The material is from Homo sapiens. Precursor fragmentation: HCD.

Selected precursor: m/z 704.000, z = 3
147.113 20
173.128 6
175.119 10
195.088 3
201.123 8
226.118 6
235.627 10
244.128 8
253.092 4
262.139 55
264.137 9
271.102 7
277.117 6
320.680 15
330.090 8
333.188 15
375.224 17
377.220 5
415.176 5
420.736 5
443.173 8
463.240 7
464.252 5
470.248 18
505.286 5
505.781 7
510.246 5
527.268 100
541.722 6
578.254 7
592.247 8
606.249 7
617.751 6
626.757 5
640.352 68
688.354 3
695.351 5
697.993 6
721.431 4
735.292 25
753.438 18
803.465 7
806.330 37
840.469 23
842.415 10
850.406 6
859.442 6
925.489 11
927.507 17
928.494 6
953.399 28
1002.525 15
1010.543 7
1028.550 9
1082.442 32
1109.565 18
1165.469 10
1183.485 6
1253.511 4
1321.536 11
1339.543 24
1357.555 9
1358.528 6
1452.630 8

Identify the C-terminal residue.
R = arginine.

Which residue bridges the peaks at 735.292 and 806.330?
For a gap of 71.038, the match is alanine (A), with residue mass 71.037.

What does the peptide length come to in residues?
A total of 19 residues.

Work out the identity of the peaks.
y1 +R (175.119), y3 +SA (333.188), y4 +H (470.248), y4(2+) (235.627), y5 +G (527.268), y5(2+) (264.137), y6 +I (640.352), y6(2+) (320.680), y7 +L (753.438), y7(2+) (377.220), y8 +S (840.469), y8(2+) (420.736), y9 +S (927.507), y9(2+) (464.252), y10 +T (1028.550), y13(2+) +AFE (688.354), b5 (606.249), b6 +E (735.292), b7 +A (806.330), b8 +F (953.399), b9 +E (1082.442), b9(2+) (541.722), b10 +T (1183.485), b10(2+) (592.247), b12 +SS (1357.555), y5-NH3 (510.246), y10-H2O (1010.543), y10-H2O(2+) (505.781), b10-H2O (1165.469), b11-NH3 (1253.511), b11-H2O(2+) (626.757), b12-H2O (1339.543), b13-H2O (1452.630), a5 (578.254), p-H2O(3+) (697.993), internal-SL-CO (173.128), internal-GH (195.088), internal-SL (201.123), internal-DH (253.092), internal-FE (277.117)

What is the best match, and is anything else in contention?
  (-17.03)-QLEDHEAFETSSLIGHSAR (99%)